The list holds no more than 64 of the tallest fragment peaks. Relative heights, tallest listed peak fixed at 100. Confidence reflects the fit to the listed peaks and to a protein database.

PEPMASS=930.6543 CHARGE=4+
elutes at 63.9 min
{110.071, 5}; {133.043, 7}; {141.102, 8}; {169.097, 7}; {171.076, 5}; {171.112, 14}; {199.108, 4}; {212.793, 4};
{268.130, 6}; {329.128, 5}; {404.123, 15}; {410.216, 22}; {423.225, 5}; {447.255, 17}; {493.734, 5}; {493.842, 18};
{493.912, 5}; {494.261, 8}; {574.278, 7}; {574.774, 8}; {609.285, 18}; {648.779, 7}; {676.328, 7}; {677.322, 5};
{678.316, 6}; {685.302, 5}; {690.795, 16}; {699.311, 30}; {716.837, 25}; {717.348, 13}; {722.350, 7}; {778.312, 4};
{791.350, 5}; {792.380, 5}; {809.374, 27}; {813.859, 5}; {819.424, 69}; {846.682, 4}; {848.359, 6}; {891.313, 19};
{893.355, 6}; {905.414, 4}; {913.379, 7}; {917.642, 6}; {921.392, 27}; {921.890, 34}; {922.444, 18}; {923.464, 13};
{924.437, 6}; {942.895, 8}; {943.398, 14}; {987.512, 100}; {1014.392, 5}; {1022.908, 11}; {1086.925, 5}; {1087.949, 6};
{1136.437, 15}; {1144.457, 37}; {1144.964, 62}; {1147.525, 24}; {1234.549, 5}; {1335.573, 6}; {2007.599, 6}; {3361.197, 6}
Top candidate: HGKVC(cam)ELDENNTPMC(cam)VC(cam)QDPTSC(cam)PAPIGEFEK, probable
Chemical formula: C153H239N43O55S5
Calculated mass: 3718.5830 Da
Matched intensity: 62%
Taxon: Homo sapiens
Neutral mass: 3718.588 Da
Fragment ions: 110.071 = imm(H), 133.043 = imm(C(cam)), 141.102 = int PA-CO, 169.097 = int PA, 171.112 = int IG, 199.108 = int TP, 329.128 = int C(cam)PA, 404.123 = int C(cam)QD, 410.216 = y7^2+, 423.225 = y3, 494.261 = y9^2+, 574.278 = y10^2+, 574.774 = y10^2+ 13C, 609.285 = y5, 648.779 = b11^2+, 690.795 = b12-NH3^2+, 699.311 = b12^2+, 716.837 = y13^2+, 819.424 = y7, 893.355 = b15^2+, 942.895 = b16^2+, 943.398 = b16^2+ 13C, 987.512 = y9, 1014.392 = b17-NH3^2+, 1022.908 = b17^2+, 1144.457 = b19^2+, 1144.964 = b19^2+ 13C, 1147.525 = y10

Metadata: Source species: Homo sapiens. Recorded for this sample: clinical group: acute myeloid leukemia; method: Q Exactive LC-MS/MS. Proteolytic enzyme: trypsin. Fragmented by HCD.